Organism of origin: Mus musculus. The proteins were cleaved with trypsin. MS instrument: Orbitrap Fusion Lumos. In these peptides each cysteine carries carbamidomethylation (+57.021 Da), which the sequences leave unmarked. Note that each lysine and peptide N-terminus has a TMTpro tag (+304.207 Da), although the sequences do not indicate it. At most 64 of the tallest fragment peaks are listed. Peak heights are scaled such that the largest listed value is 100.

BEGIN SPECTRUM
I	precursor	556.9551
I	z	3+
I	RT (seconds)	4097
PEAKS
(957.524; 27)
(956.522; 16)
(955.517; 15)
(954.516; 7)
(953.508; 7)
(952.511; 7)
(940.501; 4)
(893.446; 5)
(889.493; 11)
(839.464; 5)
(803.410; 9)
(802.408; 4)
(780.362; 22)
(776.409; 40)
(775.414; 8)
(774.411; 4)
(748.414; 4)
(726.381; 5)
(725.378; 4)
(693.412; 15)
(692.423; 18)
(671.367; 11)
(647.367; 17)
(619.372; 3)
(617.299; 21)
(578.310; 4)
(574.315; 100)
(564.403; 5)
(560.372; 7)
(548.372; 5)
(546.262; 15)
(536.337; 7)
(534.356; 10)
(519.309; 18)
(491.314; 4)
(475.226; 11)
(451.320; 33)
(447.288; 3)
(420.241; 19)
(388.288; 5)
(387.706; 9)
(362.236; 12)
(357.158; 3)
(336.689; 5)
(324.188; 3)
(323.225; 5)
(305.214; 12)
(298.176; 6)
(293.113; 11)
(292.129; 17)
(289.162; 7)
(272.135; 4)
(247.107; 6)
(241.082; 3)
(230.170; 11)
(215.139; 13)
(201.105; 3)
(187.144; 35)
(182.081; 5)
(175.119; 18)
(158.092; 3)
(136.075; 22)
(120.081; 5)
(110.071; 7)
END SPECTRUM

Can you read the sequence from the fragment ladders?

Precursor m/z 556.9551 at 3+ works out to 1667.843 Da neutral mass.

Stepping through the y ions from the C-terminus, beginning from water plus a proton (19.018):
y1 175.119: +156.101 = R
y2 289.162: +114.043 = N
y(n) 475.226: +186.064 = a gap that may be W, or A + D, or E + G (this step gives no order)
y(n) 546.262: +71.036 = A
y(n) 617.299: +71.037 = A
y(n) 780.362: +163.063 = Y
y(n) 893.446: +113.084 = L/I
Intact peptide (MH+) less the final y ion: 775.40 = an unresolved gap

Reading from the N-terminal end, the b series starts at a proton (1.007):
b1 420.241: +419.234 = D with the terminal +304.21
b2 519.309: +99.068 = V
b3 647.367: +128.058 = Q
b4 776.409: +129.042 = E
b5 889.493: +113.084 = L/I

Putting the steps together: DVQELYAA<186.064>NR. This is not a full sequence. L is written for L/I.

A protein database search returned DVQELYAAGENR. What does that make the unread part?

GE accounts for the 186.064 gap (calc. 186.064).
The whole peptide comes to 1667.844 Da, against 1667.843 measured.

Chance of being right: 99%
Ions assigned:
imm Y	136.075
y1-NH3	158.092
y1	175.119
y2-NH3	272.135
y2	289.162
tag ion	305.214
b1	420.241
y4	475.226
a2	491.314
b2	519.309
y5	546.262
y6	617.299
a3	619.372
b3	647.367
a4	748.414
b4	776.409
y7	780.362
b5	889.493
y8	893.446